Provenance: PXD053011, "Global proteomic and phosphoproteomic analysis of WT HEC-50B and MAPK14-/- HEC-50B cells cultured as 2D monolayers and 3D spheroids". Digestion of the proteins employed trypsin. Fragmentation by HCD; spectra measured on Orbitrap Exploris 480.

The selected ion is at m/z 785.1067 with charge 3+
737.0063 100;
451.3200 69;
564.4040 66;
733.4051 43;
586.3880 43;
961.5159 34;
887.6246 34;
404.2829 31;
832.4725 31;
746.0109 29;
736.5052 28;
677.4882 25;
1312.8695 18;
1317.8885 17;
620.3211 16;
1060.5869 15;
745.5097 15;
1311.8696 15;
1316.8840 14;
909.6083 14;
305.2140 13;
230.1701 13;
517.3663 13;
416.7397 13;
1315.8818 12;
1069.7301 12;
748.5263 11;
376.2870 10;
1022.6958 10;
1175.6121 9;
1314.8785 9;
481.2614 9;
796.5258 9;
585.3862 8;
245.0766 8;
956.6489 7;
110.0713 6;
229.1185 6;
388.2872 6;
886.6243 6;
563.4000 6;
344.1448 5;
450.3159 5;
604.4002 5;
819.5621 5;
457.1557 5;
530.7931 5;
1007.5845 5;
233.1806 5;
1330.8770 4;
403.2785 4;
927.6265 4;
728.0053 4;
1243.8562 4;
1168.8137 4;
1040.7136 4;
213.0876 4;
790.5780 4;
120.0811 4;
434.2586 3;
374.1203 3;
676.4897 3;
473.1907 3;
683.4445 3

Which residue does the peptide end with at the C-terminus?
Lysine [K].

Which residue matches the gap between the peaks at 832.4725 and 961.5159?
Gap of 129.0434 observed, consistent with residue mass 129.0426 for glutamate (E).

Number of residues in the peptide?
The peptide has 16 residues.

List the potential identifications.
[TMTpro]-EGEIVEVDEETAAILK[TMTpro] - 99%

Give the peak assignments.
mz,ion
305.2140,intact tag
344.1448,EVD internal
374.1203,DEE internal
434.2586,b1
451.3200,y1
473.1907,EVDE internal
564.4040,y2
620.3211,b3
677.4882,y3
733.4051,b4
748.5263,y4
819.5621,y5
832.4725,b5
961.5159,b6
1060.5869,b7
1175.6121,b8

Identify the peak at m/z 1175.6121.
At m/z 1175.6121 the ion is b8, which denotes the first 8 residues (EGEIVEVD), charge 1+.